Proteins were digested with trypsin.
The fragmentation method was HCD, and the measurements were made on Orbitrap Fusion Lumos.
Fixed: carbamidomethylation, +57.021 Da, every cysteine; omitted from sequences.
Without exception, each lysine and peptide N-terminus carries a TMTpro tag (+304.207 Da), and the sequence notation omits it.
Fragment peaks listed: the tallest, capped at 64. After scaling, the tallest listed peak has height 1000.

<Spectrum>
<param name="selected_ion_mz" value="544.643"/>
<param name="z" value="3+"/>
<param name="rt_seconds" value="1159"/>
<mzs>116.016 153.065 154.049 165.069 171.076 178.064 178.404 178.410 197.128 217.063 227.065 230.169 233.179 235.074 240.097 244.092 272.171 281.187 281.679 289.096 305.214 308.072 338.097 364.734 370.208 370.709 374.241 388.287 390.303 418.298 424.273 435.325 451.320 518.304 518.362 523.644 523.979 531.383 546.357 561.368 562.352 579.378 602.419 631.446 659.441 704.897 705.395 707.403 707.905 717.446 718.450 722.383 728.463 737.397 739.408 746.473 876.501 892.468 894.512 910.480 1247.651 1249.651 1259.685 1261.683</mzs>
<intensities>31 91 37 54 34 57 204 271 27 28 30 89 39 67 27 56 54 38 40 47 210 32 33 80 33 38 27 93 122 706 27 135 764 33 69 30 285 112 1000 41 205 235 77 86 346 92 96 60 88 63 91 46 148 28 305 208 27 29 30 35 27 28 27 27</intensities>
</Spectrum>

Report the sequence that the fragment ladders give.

The precursor ion at m/z 544.643 carries charge 3+, so its neutral mass is 1630.907 Da.

The y series is read from the C-terminus and starts from water plus a proton (19.018):
y1 451.320: +432.302 = K(+304.21)
y2 579.378: +128.058 = Q
y3 739.408: +160.030 = C(+57.02)
Subtracting the last y ion from MH+: 892.51 = a gap (residues unknown)

Stepping through the b ions from the N-terminus, beginning from a proton (1.007):
b1 418.298: +417.291 = L/I with the terminal +304.21
b2 546.357: +128.059 = Q
b3 659.441: +113.084 = L/I
b4 746.473: +87.032 = S

b 746.473 plus y 739.408 differs from the neutral mass plus two protons by 147.04 = M(+15.99)

The matched sequence, LQISM[+15.9949]CQK, has a theoretical mass of 1630.903 Da. These steps cannot tell L from I.

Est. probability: 0.99
Explained peaks: 217.063 is internal-SM[+15.9949]-H2O; 235.074 is internal-SM[+15.9949]; 281.679 is y2-NH3++; 289.096 is internal-CQ; 305.214 is intact tag; 308.072 is internal-M[+15.9949]C; 370.208 is y3++; 390.303 is a1; 418.298 is b1; 451.320 is y1; 518.362 is a2; 546.357 is b2; 561.368 is y2-H2O; 562.352 is y2-NH3; 579.378 is y2; 631.446 is a3; 659.441 is b3; 722.383 is y3-NH3; 728.463 is b4-H2O; 739.408 is y3; 746.473 is b4